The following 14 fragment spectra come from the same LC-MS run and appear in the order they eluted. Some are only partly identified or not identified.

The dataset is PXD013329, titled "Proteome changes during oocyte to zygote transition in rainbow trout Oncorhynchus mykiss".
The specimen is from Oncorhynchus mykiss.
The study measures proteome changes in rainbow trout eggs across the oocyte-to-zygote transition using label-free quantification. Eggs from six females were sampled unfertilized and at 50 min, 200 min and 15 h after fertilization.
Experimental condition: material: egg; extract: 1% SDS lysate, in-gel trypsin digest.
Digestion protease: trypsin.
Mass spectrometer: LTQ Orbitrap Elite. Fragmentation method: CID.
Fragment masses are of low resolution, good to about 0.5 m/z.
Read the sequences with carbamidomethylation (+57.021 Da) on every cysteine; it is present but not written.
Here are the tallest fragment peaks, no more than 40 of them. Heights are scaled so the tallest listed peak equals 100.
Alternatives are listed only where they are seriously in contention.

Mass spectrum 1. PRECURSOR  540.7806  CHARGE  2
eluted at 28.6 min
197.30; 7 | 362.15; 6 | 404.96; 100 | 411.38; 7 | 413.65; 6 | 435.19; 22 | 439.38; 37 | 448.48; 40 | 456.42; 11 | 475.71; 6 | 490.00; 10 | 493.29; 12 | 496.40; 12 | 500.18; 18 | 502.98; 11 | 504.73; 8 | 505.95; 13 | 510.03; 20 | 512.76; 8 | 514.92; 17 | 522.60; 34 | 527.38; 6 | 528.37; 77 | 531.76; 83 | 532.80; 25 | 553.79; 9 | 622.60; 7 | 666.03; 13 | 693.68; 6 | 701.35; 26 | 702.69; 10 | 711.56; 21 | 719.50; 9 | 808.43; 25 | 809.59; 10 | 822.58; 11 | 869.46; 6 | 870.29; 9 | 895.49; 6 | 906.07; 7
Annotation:
711.56  y7
808.43  y8 +P
404.96  y8²⁺
895.49  y9 +S
448.48  y9²⁺
528.37  b6
719.50  b8-NH3
439.38  b5-H2O or y9-H2O²⁺
531.76  prec-H2O²⁺
809.59  y8 iso1
Rank 1: ANSPSAHALGR [90%]
PTMs: none; Explained intensity: 53%; Residues the ladder does not order: A1-N2, S5-A6, H7-R11

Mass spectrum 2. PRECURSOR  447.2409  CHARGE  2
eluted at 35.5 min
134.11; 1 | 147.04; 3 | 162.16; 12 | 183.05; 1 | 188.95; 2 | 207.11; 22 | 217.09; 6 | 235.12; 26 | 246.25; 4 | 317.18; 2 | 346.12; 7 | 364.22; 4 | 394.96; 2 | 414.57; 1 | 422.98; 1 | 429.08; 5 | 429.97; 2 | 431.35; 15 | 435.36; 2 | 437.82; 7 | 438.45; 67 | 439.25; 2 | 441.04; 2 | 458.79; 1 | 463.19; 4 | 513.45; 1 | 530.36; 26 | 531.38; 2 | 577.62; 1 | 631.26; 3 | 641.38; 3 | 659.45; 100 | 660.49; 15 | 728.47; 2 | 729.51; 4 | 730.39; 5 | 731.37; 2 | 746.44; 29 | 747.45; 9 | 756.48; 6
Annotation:
147.04  y1 +K
246.25  y2 +V
431.35  y4 +NA
530.36  y5 +V
659.45  y6 +E
746.44  y7 +S
235.12  b2 +FS
364.22  b3 +E
463.19  b4 +V
747.45  b7 +NAV
641.38  y6-H2O
728.47  y7-H2O
217.09  b2-H2O
346.12  b3-H2O
631.26  b6-NH3
730.39  b7-NH3
207.11  a2
435.36  a4
438.45  prec-H2O²⁺
531.38  y5 iso1
660.49  y6 iso1
731.37  b7-NH3 iso1
Rank 1: FSEVNAVK [99%]
PTMs: none; Explained intensity: 87%; Residues the ladder does not order: N5-A6

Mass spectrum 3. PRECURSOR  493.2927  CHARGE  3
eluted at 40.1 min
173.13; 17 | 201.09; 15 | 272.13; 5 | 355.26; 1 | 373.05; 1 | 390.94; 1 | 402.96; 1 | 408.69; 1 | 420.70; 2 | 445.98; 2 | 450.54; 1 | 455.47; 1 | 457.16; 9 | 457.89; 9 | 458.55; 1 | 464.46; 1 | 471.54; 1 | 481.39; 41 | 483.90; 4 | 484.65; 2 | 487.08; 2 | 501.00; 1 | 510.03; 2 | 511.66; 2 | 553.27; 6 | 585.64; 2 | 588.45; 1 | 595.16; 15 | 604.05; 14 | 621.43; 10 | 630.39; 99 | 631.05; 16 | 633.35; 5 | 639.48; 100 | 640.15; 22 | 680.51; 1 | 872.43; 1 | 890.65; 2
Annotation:
890.65  y8
445.98  y8²⁺
553.27  y10²⁺ +SK
604.05  y11²⁺ +T
639.48  y12²⁺ +A
201.09  b2 +SL
272.13  b3 +A
630.39  y12-H2O²⁺
420.70  y12-H2O³⁺
173.13  a2
595.16  y11-H2O²⁺ or y11-NH3²⁺
Rank 1: SLATSKPLASIYVK [90%]
PTMs: none; Explained intensity: 66%; Residues the ladder does not order: S1-L2, S5-K6, P7-K14

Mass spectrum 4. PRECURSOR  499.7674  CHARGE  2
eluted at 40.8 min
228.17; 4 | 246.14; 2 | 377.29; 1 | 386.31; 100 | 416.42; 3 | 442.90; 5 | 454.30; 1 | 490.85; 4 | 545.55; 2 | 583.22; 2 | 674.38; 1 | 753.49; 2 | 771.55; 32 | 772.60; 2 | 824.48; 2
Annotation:
246.14  y2 +AR
416.42  y4 +GL
545.55  y5 +E
771.55  y7 +PE
386.31  y7²⁺
442.90  y8²⁺ +L
454.30  b5
583.22  b6 +E
824.48  b9 +GLA
490.85  prec-H2O²⁺
772.60  y7 iso1
Rank 1: GGLPEEGLAR [99%]
PTMs: none; Explained intensity: 95%; Residues the ladder does not order: P4-E5, G7-L8

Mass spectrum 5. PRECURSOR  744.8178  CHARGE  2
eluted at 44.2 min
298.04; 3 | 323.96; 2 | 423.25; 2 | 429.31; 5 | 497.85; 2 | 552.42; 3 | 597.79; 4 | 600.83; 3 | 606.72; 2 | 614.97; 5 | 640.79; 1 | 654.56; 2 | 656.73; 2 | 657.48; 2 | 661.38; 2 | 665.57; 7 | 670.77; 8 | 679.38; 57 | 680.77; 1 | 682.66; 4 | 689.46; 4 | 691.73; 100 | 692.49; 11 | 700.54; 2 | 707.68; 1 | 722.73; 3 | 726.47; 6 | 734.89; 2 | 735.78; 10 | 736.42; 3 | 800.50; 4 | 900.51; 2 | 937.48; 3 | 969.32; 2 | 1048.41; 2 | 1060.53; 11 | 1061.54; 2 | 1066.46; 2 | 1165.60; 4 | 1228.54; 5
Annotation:
429.31  y4
800.50  y7 +PNC
937.48  y8 +H
1066.46  y9 +E
1165.60  y10 +V
423.25  b3 +YCV
552.42  b4 +E
689.46  b5 +H
900.51  b7 +PN
1060.53  b8 +C
1228.54  b10 +PA
679.38  b11²⁺ +E
735.78  prec-H2O²⁺
1061.54  b8 iso1
Rank 1: YCVEHPNCPAEL [99%]
PTMs: only the fixed ones; Explained intensity: 39%; Residues the ladder does not order: Y1-C2, P6-N7, P9-A10

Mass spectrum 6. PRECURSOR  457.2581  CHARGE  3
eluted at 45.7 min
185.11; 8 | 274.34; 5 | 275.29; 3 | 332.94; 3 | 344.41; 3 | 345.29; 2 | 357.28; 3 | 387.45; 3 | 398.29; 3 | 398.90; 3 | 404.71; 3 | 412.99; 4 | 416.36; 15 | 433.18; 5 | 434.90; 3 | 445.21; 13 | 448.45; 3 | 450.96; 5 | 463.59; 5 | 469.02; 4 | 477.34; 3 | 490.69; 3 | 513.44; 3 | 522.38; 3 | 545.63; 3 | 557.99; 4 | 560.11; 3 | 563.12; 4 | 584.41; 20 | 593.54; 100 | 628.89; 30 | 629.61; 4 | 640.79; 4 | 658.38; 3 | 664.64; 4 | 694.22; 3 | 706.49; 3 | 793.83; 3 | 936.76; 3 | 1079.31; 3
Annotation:
416.36  y4
664.64  y6 +TF
332.94  y6²⁺
522.38  y9²⁺ +HIE
557.99  y10²⁺ +A
593.54  y11²⁺ +A
628.89  y12²⁺ +A
185.11  b2 +IA
706.49  b7
398.29  y4-H2O
584.41  y11-H2O²⁺
445.21  y8-H2O²⁺ or y8-NH3²⁺
Rank 1: IAAAHIETFAVAR [99%]
PTMs: none; Explained intensity: 68%; Residues the ladder does not order: H5-E7, T8-F9, A10-R13

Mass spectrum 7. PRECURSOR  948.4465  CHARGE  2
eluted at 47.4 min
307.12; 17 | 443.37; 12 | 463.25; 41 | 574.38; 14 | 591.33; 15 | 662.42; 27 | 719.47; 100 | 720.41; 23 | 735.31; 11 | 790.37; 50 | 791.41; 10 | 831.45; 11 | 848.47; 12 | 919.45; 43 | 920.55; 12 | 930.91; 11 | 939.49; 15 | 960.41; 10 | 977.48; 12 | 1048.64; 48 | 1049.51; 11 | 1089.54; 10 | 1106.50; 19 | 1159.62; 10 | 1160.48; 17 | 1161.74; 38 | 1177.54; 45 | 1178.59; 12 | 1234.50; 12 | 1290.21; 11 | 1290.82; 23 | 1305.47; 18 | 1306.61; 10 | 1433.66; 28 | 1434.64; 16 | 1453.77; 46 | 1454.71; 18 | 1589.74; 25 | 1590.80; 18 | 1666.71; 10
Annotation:
307.12  y2 +CK
463.25  y4 +GV
591.33  y5 +Q
662.42  y6 +A
719.47  y7 +G
790.37  y8 +A
919.45  y9 +E
1048.64  y10 +Q(deam)
1161.74  y11 +L
1453.77  y13 +YE
1666.71  y15 +NV
443.37  b4
735.31  b6 +YE
848.47  b7 +L
977.48  b8 +Q(deam)
1106.50  b9 +E
1177.54  b10 +A
1234.50  b11 +G
1305.47  b12 +A
1433.66  b13 +Q
1589.74  b15 +GV
831.45  b7-NH3
960.41  b8-NH3
1089.54  b9-NH3
1159.62  b10-H2O
1160.48  b10-NH3
939.49  prec-H2O²⁺
720.41  y7 iso1
791.41  y8 iso1
920.55  y9 iso1
1049.51  y10 iso1
1178.59  b10 iso1
1306.61  b12 iso1
1434.64  b13 iso1
1454.71  y13 iso1
1590.80  b15 iso1
Rank 1: TQNVYELQ(deam)EAGAQGVCK [99%]
PTMs: deamidation on Q8; Explained intensity: 93%; Residues the ladder does not order: T1-Q2, N3-V4, Y5-E6, G14-V15, C16-K17

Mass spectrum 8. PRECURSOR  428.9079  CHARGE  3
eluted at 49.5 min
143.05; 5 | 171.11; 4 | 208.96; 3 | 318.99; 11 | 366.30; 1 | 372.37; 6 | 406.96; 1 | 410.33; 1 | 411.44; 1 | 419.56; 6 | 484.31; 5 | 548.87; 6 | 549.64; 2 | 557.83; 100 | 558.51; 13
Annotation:
419.56  y7²⁺
484.31  y8²⁺ +E
557.83  y9²⁺ +F
171.11  b2 +AV
548.87  y9-H2O²⁺
143.05  a2
Rank 1: AVFETVLNVHR [85%]
PTMs: none; Explained intensity: 77%; Residues the ladder does not order: A1-V2, T5-R11

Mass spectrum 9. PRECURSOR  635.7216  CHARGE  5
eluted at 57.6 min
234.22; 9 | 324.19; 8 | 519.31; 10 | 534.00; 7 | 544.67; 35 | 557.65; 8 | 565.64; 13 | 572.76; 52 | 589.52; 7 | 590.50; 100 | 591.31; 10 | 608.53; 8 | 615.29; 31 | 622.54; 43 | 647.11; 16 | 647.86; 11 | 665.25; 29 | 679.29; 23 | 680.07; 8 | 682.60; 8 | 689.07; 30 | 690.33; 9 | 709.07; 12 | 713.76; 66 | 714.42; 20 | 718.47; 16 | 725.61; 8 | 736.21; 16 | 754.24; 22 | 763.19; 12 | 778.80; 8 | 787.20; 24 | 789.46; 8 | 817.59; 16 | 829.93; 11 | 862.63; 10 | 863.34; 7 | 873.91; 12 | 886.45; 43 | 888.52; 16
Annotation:
234.22  y2 +SK
519.31  y5 +VAN(deam)
590.50  y6 +A
718.47  y7 +Q
817.59  y8 +V
888.52  y9 +A
324.19  b2 +YC
679.29  b11²⁺
736.21  b12²⁺ +L
725.61  b18³⁺
862.63  b22³⁺
886.45  b23³⁺ +A
591.31  y6 iso1
Rank 1: YCVEHPNCPAELVKPIHELAVQAVAN(deam)SK [70%]; YCVEHPNCPAELVKPIHELAVQ(deam)AVANSK [15%]

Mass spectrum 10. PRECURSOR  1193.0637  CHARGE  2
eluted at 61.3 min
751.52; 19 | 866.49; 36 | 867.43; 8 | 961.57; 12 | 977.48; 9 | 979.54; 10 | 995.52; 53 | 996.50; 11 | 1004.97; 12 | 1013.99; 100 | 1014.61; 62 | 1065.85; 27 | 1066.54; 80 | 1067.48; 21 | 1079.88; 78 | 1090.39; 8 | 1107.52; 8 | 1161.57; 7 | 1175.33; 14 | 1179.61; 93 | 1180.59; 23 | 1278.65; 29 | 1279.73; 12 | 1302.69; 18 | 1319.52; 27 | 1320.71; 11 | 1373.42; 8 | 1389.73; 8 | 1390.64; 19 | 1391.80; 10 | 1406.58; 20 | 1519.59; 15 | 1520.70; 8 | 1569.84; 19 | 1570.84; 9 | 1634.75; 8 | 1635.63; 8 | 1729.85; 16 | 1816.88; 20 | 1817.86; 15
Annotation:
751.52  y6
866.49  y7 +D
995.52  y8 +Q(deam)
1066.54  y9 +A
1179.61  y10 +L
1278.65  y11 +V
1569.84  y13 +YQ
1729.85  y14 +C
1816.88  y15 +S
1013.99  y17²⁺ +PL
1079.88  y18²⁺ +M
979.54  b8
1107.52  b9 +Q
1390.64  b12 +VLA
1634.75  b14 +Q(deam)D
977.48  y8-H2O
1161.57  y10-H2O
1389.73  y12-NH3
961.57  b8-H2O
1090.39  b9-NH3
1302.69  b11-NH3
867.43  y7 iso1
996.50  y8 iso1
1067.48  y9 iso1
1180.59  y10 iso1
1279.73  y11 iso1
1391.80  b12 iso1
1570.84  y13 iso1
1635.63  b14 iso1
1817.86  y15 iso1
Rank 1: INMPLSCYQVLAQ(deam)DCTTELK [99%]
PTMs: deamidation on Q13; Explained intensity: 79%; Residues the ladder does not order: I1-N2, P4-L5, C15-K20

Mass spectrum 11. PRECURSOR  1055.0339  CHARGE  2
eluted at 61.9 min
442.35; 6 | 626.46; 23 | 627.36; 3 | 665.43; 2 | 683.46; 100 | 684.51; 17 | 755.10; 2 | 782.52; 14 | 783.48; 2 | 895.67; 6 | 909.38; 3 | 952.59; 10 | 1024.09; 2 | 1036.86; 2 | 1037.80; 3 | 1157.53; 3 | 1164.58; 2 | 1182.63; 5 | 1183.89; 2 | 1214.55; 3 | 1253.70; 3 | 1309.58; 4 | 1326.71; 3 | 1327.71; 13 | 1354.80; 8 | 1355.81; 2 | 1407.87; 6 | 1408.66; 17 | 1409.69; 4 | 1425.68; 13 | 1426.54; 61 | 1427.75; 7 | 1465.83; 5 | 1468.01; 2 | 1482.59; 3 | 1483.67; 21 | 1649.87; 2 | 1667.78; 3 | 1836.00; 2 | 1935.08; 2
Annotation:
442.35  y4
626.46  y6 +PS
683.46  y7 +G
782.52  y8 +V
895.67  y9 +L
952.59  y10 +G
1182.63  y12 +ET
1253.70  y13 +A
1354.80  y14 +T
1157.53  b10
1214.55  b11 +G
1327.71  b12 +L
1426.54  b13 +V
1483.67  b14 +G
1667.78  b16 +PS
1836.00  b18 +PA
1935.08  b19 +V
665.43  y7-H2O
1164.58  y12-H2O
909.38  b8-H2O
1309.58  b12-H2O
1408.66  b13-H2O
1465.83  b14-H2O
1649.87  b16-H2O
684.51  y7 iso1
783.48  y8 iso1
1355.81  y14 iso1
Rank 1: DYN(deam)TFITAETGLVGPSPAVR [90%]
PTMs: deamidation on N3; Explained intensity: 87%; Residues the ladder does not order: D1-I6, E9-T10, P15-S16, P17-A18

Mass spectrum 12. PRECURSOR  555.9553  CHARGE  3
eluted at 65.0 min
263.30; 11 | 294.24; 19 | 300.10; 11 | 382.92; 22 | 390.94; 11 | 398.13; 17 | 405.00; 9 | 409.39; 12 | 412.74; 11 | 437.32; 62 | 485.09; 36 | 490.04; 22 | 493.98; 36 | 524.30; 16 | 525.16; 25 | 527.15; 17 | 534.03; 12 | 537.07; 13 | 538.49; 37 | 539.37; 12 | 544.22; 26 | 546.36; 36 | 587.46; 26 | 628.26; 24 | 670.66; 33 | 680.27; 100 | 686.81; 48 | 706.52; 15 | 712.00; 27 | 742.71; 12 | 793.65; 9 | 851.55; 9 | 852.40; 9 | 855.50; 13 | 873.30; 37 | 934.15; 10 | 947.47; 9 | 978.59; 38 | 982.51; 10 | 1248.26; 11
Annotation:
294.24  y2 +FK
680.27  y5 +WAE
978.59  y8 +NAI
490.04  y8²⁺
546.36  y9²⁺ +I
873.30  b9
437.32  b9²⁺
686.81  b13²⁺
485.09  b10-H2O²⁺
493.98  b10²⁺ or y4
Rank 1: VASSETINAIWAEFK [90%]
PTMs: none; Explained intensity: 47%; Residues the ladder does not order: V1-T6, N8-A9, W11-E13, F14-K15

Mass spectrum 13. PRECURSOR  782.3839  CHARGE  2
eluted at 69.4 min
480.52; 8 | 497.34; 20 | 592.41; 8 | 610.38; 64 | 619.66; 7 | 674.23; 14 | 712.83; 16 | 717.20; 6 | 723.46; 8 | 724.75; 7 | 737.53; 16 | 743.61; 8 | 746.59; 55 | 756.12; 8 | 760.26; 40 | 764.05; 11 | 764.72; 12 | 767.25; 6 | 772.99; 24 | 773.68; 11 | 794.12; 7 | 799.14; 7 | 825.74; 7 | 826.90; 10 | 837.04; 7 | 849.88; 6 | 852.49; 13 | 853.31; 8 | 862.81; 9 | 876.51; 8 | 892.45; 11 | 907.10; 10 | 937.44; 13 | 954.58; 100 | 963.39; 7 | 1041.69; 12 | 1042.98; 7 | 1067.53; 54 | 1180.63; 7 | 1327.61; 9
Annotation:
610.38  y5
723.46  y6 +L
1067.53  y9 +PCS
497.34  b5
954.58  b9
1327.61  b12 +PFE
937.44  b9-NH3
773.68  prec-H2O²⁺
Rank 1: LGVNLPCSLPFESM [90%]
PTMs: only the fixed ones; Explained intensity: 42%; Residues the ladder does not order: L1-L5, P6-S8, P10-E12, S13-M14

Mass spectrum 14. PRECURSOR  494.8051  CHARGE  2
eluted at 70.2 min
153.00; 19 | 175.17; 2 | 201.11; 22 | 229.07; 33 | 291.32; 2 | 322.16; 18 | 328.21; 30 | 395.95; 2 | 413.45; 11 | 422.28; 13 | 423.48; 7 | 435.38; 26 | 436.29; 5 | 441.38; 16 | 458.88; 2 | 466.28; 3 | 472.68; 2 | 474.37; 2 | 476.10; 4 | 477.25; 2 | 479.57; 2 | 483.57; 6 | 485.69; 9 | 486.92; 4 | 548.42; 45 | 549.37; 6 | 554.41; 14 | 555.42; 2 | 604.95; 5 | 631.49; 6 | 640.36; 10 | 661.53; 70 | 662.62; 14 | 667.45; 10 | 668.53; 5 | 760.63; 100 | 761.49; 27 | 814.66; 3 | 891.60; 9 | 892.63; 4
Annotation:
175.17  y1 +R
322.16  y2 +F
435.38  y3 +L
548.42  y4 +I
661.53  y5 +I
760.63  y6 +V
891.60  y7 +M
229.07  b2 +PM
328.21  b3 +V
441.38  b4 +I
554.41  b5 +I
667.45  b6 +L
814.66  b7 +F
201.11  a2
485.69  prec-H2O²⁺
436.29  y3 iso1
549.37  y4 iso1
555.42  b5 iso1
662.62  y5 iso1
668.53  b6 iso1
761.49  y6 iso1
892.63  y7 iso1
Rank 1: PMVIILFR [99%]
PTMs: none; Explained intensity: 82%; Residues the ladder does not order: none